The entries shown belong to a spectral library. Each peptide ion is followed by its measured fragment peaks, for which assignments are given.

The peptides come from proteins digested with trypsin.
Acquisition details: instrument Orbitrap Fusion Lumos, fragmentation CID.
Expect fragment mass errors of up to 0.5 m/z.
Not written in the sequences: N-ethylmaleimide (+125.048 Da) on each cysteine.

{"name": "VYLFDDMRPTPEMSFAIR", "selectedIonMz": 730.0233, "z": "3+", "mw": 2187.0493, "mass": [235.20, 263.03, 376.09, 475.74, 523.22, 593.48, 616.43, 637.96, 642.41, 647.05, 652.39, 667.79, 673.12, 682.63, 685.91, 687.18, 696.52, 703.40, 712.13, 714.72, 717.95, 720.71, 775.76, 798.25, 817.34, 826.08, 832.62, 833.29, 834.90, 906.16, 906.82, 950.44, 954.07, 962.59, 963.35, 965.01, 966.19, 973.25, 1044.95, 1238.35], "I": [5, 7, 7, 5, 2, 4, 2, 2, 19, 2, 7, 2, 4, 3, 2, 5, 5, 3, 4, 4, 3, 3, 4, 3, 2, 4, 2, 16, 2, 2, 62, 4, 3, 3, 100, 3, 2, 2, 9, 2], "assignment": ["a2", "b2", "b3", "y8++", "b4", "y5", "", "", "y16+++", "", "", "", "", "", "", "", "", "", "", "", "", "", "y13++", "b13++", "", "", "", "", "", "", "y15++", "y8", "", "", "y16++", "", "", "", "y17++", "b10"]}
Estimated confidence: very high, 99%

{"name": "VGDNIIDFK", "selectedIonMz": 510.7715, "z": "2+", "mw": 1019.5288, "mass": [261.23, 294.10, 355.51, 391.26, 409.21, 410.82, 417.20, 453.99, 482.07, 488.10, 489.12, 490.12, 493.11, 499.08, 501.66, 502.96, 504.84, 522.03, 526.08, 594.85, 612.03, 627.12, 635.29, 636.34, 639.17, 659.21, 665.55, 692.28, 701.60, 709.10, 710.24, 727.10, 735.22, 749.02, 781.21, 793.87, 820.35, 864.14, 874.26, 921.30], "I": [10, 80, 16, 12, 46, 18, 10, 20, 29, 16, 13, 17, 12, 29, 68, 13, 16, 89, 15, 14, 18, 13, 21, 48, 15, 9, 11, 10, 9, 14, 17, 100, 13, 24, 20, 21, 15, 31, 13, 40], "assignment": ["", "y2", "", "", "y3", "", "", "", "b5-NH3", "", "", "", "", "b5", "prec-H2O++", "", "", "y4", "", "", "b6", "", "y5", "", "", "", "", "", "", "b7-H2O", "b7-NH3", "b7", "", "", "", "", "", "y7", "b8", "y8"]}
Estimated confidence: very high, 99%

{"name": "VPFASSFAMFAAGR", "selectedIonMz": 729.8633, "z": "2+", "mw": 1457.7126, "mass": [316.23, 374.09, 385.15, 415.09, 521.12, 570.96, 598.52, 613.88, 623.53, 636.78, 652.06, 652.92, 680.12, 685.07, 694.33, 703.16, 707.09, 711.91, 720.46, 723.03, 746.98, 771.55, 816.57, 819.28, 846.23, 870.30, 893.87, 918.24, 956.99, 957.59, 960.38, 961.33, 986.32, 1044.28, 1074.35, 1097.62, 1098.65, 1115.49, 1197.74, 1262.44], "I": [26, 17, 17, 19, 18, 15, 59, 11, 11, 10, 34, 9, 100, 14, 12, 11, 10, 29, 39, 19, 13, 13, 11, 10, 15, 51, 10, 10, 22, 19, 13, 16, 9, 83, 18, 16, 12, 48, 11, 19], "assignment": ["a3", "y4", "", "b4", "y5", "b6-H2O", "", "", "", "", "y6", "y6 isotope", "y13++", "", "", "", "", "", "prec-H2O++", "y7", "", "", "", "", "", "y8", "", "", "", "", "", "", "", "y10", "", "", "", "y11", "", "y12"]}
Estimated confidence: very high, 99%

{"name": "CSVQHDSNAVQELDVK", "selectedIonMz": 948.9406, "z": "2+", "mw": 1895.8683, "mass": [361.22, 474.17, 585.14, 603.18, 677.73, 679.96, 703.25, 712.12, 713.09, 714.14, 731.02, 732.26, 733.11, 795.05, 826.17, 830.23, 834.86, 847.23, 882.10, 901.66, 916.85, 926.39, 931.44, 939.74, 962.42, 996.24, 1008.41, 1015.28, 1067.33, 1102.39, 1149.40, 1166.40, 1217.54, 1294.39, 1354.52, 1355.77, 1423.52, 1536.67, 1651.55, 1750.62], "I": [12, 9, 13, 15, 16, 15, 9, 24, 10, 16, 24, 20, 20, 42, 9, 23, 12, 15, 13, 14, 14, 24, 8, 16, 8, 15, 8, 9, 39, 41, 9, 95, 38, 33, 45, 11, 32, 33, 100, 24], "assignment": ["y3", "y4", "y5-H2O", "y5", "y12++", "", "", "b12++", "", "y6-NH3", "", "", "", "b6", "", "y7", "y15++", "", "b7", "", "", "", "", "prec-H2O++", "", "b8", "", "y9", "b9", "y10", "b10-NH3", "b10", "y11", "b11", "y12", "", "b12", "b13", "b14", "b15"]}
Estimated confidence: very high, 99%